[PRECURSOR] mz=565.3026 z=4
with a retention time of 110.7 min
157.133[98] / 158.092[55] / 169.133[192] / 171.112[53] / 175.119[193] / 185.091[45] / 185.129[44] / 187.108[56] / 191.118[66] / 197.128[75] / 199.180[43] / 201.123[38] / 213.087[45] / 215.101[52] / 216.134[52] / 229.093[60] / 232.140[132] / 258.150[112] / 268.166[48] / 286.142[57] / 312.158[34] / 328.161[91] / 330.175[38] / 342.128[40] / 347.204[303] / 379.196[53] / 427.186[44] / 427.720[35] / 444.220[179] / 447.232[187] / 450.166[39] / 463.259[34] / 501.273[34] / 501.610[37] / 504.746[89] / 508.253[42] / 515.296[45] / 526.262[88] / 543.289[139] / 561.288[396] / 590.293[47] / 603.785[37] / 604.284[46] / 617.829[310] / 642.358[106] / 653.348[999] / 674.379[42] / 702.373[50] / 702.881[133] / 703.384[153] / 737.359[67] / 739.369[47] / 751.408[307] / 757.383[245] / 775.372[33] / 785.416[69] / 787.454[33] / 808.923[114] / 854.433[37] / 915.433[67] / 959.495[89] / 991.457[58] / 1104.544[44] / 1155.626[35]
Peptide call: SKNNVVDPVAIIDRFGADTAR - 0.99
Molecular formula: C97H160N30O32
Theoretical neutral mass: 2257.1815 Da
Error: -0.1 ppm
Cleavages seen: 16 of 20
Taxon: Ruegeria pomeroyi
Neutral mass: 2257.181 Da
Order not shown by the fragments: S1-K2, G16-D18, T19-A20
Labelled peaks: {"175.12": "y1", "347.20": "y3", "590.29": "y6", "737.36": "y7", "447.23": "y8++", "504.75": "y9++", "561.29": "y10++", "617.83": "y11++", "653.35": "y12++", "702.88": "y13++", "751.41": "y14++", "501.27": "y14+++", "808.92": "y15++", "216.13": "b2", "330.18": "b3", "444.22": "b4", "543.29": "b5", "642.36": "b6", "757.38": "b7", "379.20": "b7++", "854.43": "b8", "427.72": "b8++", "158.09": "y1-NH3", "991.46": "y9-NH3", "1104.54": "y10-NH3", "526.26": "b5-NH3", "739.37": "b7-H2O", "515.30": "a5", "157.13": "int. AI-CO", "169.13": "int. PV-CO", "171.11": "int. VA", "185.09": "int. DP-CO", "185.13": "int. AI", "187.11": "int. VD-CO", "197.13": "int. PV", "213.09": "int. DP", "215.10": "int. VD", "229.09": "int. NN", "268.17": "int. PVA", "312.16": "int. VDP", "328.16": "int. NNV", "501.61": "y14+++ iso1", "703.38": "y13++ iso1"}

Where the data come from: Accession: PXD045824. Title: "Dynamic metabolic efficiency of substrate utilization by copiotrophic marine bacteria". Organisms in this study: Alteromonas macleodii and Ruegeria pomeroyi DSS-3. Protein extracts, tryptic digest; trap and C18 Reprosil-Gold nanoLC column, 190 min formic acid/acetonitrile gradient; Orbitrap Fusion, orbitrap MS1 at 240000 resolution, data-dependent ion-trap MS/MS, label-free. Protease for the digest: trypsin. Instrument of acquisition: Orbitrap Fusion.